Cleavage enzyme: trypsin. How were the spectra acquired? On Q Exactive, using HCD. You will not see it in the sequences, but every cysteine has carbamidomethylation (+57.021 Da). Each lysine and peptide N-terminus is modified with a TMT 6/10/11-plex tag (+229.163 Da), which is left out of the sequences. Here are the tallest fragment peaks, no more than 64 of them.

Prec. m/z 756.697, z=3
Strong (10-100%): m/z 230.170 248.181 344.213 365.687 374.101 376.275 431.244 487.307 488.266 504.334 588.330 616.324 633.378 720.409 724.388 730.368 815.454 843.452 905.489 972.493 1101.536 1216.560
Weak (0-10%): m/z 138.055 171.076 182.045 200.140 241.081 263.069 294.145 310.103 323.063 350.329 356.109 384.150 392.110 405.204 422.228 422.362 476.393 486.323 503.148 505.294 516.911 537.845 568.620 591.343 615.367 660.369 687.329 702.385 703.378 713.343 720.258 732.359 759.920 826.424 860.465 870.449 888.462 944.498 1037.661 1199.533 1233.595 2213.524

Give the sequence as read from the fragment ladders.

Charge 3+ and m/z 756.697 put the neutral mass of the precursor at 2267.069 Da.

y-ion series, C-terminus onward, starting at 19.018 (water plus a proton):
y1 376.275: +357.257 = K(+229.16)
y2 504.334: +128.059 = Q
y3 633.378: +129.044 = E
y4 720.409: +87.031 = S
y6 905.489: +185.080 = maybe A + N, or G + Q; order not shown
How far from the last y ion to MH+? 1362.59 = a gap (residues unknown)

b ladder, starting at 1.007 for a proton, read from the N-terminus:
b1 344.213: +343.206 = N with the terminal +229.16
b2 431.244: +87.031 = S
b3 488.266: +57.022 = G
b4 616.324: +128.058 = Q
b5 730.368: +114.044 = N
b6 843.452: +113.084 = L/I
b7 972.493: +129.041 = E
b8 1101.536: +129.043 = E
b9 1216.560: +115.024 = D

The complement of y 905.489 lies 147.03 from b 1216.560: M(+15.99)

Combined: NSGQNLEEDM(ox){185.080}SEQK. These steps give only the mass of each gap. Any L could be I.

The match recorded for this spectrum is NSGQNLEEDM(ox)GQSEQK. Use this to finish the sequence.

185.080 = GQ (calculated 185.080)
The peptide's calculated mass is 2267.074 Da.

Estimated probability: 0.99
What each peak is:
whole tag	230.170
int DM(ox)	263.069
b1	344.213
int EDM(ox)-18	374.101
y1	376.275
int EDM(ox)	392.110
b2	431.244
y2-18	486.323
y2-17	487.307
b3	488.266
y2	504.334
a4	588.330
y3-18	615.367
b4	616.324
y3	633.378
y4-17	703.378
b5-17	713.343
y4	720.409
b5	730.368
a6	815.454
b6-17	826.424
b6	843.452
y6-17	888.462
y6	905.489
a7	944.498
b7	972.493
b8	1101.536
b9-17	1199.533
b9	1216.560